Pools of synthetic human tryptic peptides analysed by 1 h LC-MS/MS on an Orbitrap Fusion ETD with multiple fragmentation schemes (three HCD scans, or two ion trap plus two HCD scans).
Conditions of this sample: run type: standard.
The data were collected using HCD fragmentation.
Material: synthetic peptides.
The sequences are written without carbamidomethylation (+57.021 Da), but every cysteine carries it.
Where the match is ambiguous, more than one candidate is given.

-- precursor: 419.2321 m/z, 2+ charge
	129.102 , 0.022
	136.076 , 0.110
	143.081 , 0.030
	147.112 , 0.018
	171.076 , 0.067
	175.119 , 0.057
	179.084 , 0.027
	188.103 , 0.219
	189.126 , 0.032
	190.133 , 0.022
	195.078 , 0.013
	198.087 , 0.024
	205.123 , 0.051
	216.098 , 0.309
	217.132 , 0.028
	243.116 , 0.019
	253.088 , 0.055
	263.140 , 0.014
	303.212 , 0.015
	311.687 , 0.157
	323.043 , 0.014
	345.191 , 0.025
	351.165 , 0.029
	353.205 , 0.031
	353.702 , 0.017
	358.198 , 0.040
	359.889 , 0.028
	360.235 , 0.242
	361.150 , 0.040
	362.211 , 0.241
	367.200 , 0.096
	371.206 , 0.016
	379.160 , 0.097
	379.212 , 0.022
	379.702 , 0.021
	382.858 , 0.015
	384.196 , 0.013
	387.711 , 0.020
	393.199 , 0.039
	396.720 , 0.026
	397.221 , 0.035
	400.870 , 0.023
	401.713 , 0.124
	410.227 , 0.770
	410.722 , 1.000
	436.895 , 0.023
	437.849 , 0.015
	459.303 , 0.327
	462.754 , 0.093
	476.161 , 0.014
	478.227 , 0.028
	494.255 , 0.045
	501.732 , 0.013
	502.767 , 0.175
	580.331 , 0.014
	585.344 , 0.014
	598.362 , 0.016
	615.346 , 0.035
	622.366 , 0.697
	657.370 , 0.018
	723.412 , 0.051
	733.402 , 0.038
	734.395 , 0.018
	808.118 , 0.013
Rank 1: NTYVGKR
Posterior probability: 99%
Also possible: none in contention
Modifications: none
Formula: C36H60N12O11
Calculated monoisotopic mass: 836.4505 Da
Mass error: -1.0 ppm
Residues whose order the peaks leave open: none
Peak labels: {"y1": 175.119, "y2": 303.212, "y3": 360.235, "y4": 459.303, "y5": 622.366, "y5^2": 311.687, "y6": 723.412, "y6^2": 362.211, "b2": 216.098, "b3": 379.160, "b4": 478.227, "y6-18^2": 353.205, "b2-18": 198.087, "b3-18": 361.150, "a2": 188.103, "a3": 351.165, "precursor-18^2": 410.227, "precursor-17^2": 410.722, "internal YV": 263.140, "immonium Y": 136.076}